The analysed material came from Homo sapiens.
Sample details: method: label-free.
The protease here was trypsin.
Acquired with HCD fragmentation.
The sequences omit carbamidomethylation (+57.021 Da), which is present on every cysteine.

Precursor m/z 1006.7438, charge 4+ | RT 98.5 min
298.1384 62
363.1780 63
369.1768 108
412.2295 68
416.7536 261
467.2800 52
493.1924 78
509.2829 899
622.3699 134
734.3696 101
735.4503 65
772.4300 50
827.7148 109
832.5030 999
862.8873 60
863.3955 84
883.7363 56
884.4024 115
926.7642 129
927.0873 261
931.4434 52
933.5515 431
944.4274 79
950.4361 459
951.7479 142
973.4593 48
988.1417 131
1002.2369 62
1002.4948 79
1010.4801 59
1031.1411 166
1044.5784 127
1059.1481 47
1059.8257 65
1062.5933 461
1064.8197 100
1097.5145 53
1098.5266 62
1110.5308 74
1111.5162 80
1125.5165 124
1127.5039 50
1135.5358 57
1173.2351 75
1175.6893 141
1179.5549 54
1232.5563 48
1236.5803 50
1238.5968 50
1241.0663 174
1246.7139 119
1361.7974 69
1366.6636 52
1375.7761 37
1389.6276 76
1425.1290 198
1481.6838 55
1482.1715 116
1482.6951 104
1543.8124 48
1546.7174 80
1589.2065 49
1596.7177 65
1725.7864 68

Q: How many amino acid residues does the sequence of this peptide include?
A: Length: 34 residues.

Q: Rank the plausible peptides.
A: TEFDKLFEDLKEDDKTHEMEPAEAIETPLLPHQK
Assignment confidence: secure

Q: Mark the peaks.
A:
832.5030	y7
509.2829	y4
1062.5933	y9
950.4361	b24^3
933.5515	y8
416.7536	y7^2
1425.1290	b24^2
1241.0663	b20^2
1031.1411	b26^3
1175.6893	y10
622.3699	y5
988.1417	b25^3
926.7642	b23^3
1044.5784	y9-H2O
1125.5165	b9
1246.7139	y11
827.7148	b20^3
369.1768	int. PAEA
734.3696	b6
1064.8197	b27^3
863.3955	b14^2
1002.4948	parent-NH3^4
493.1924	b4
1389.6276	b23^2
412.2295	y3
1725.7864	b14
1596.7177	b27^2
735.4503	y6
363.1780	int. PHQ
298.1384	int. EPA
1002.2369	parent-H2O^4
1010.4801	b8
883.7363	b22^3
1481.6838	b25^2
1097.5145	y28^3
467.2800	y8^2
1238.5968	b10
772.4300	y14^2
1232.5563	b20-NH3^2
1375.7761	y12

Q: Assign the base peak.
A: m/z: 832.5030 | Ion: y7 | Description: the last 7 residues (PLLPHQK), charge 1+

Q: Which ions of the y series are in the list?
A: y3, y4, y5, y6, y7, y8, y9, y10, y11, y12, y14 and y28.